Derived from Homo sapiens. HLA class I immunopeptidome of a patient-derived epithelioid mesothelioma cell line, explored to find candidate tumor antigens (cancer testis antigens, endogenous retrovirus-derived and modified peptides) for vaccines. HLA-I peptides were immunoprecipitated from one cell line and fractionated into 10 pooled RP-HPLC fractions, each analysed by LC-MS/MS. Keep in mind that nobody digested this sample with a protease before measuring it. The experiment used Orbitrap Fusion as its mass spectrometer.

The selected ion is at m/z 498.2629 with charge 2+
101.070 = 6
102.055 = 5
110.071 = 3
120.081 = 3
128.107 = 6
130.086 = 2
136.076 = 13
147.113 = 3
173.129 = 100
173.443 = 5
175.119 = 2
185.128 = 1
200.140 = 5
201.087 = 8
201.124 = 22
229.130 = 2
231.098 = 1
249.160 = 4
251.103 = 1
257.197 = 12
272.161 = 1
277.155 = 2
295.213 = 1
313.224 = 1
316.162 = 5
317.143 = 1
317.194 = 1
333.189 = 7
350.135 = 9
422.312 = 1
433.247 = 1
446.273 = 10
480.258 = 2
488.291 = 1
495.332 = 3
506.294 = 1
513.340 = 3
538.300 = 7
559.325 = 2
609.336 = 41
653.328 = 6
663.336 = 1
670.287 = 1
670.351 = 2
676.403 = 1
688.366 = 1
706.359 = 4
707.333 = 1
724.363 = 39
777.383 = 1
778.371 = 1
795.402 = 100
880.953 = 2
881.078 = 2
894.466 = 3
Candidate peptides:
1) TVADYISRA | firm
Theoretical neutral mass: 994.5084 Da; Backbone bonds with an ion: 6 of 8; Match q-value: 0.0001; Stretches of unproven order: S7-A9
Fragment annotation:
101.070 = 6 [unknown]
102.055 = 5 [unknown]
110.071 = 3 [unknown]
120.081 = 3 [unknown]
128.107 = 6 [unknown]
130.086 = 2 [unknown]
136.076 = 13 [immonium Y]
147.113 = 3 [unknown]
173.129 = 100 [a2]
173.443 = 5 [unknown]
175.119 = 2 [unknown]
185.128 = 1 [unknown]
200.140 = 5 [unknown]
201.087 = 8 [unknown]
201.124 = 22 [b2]
229.130 = 2 [y2-NH3]
231.098 = 1 [unknown]
249.160 = 4 [internal YI-CO]
251.103 = 1 [unknown]
257.197 = 12 [unknown]
272.161 = 1 [b3]
277.155 = 2 [internal YI]
295.213 = 1 [unknown]
313.224 = 1 [unknown]
316.162 = 5 [y3-NH3]
317.143 = 1 [unknown]
317.194 = 1 [unknown]
333.189 = 7 [y3]
350.135 = 9 [internal ADY]
422.312 = 1 [unknown]
433.247 = 1 [unknown]
446.273 = 10 [y4]
480.258 = 2 [unknown]
488.291 = 1 [unknown]
495.332 = 3 [unknown]
506.294 = 1 [unknown]
513.340 = 3 [unknown]
538.300 = 7 [unknown]
559.325 = 2 [unknown]
609.336 = 41 [y5]
653.328 = 6 [unknown]
663.336 = 1 [b6]
670.287 = 1 [unknown]
670.351 = 2 [unknown]
676.403 = 1 [unknown]
688.366 = 1 [unknown]
706.359 = 4 [y6-H2O]
707.333 = 1 [y6-NH3]
724.363 = 39 [y6]
777.383 = 1 [y7-H2O]
778.371 = 1 [y7-NH3]
795.402 = 100 [y7]
880.953 = 2 [unknown]
881.078 = 2 [unknown]
894.466 = 3 [y8]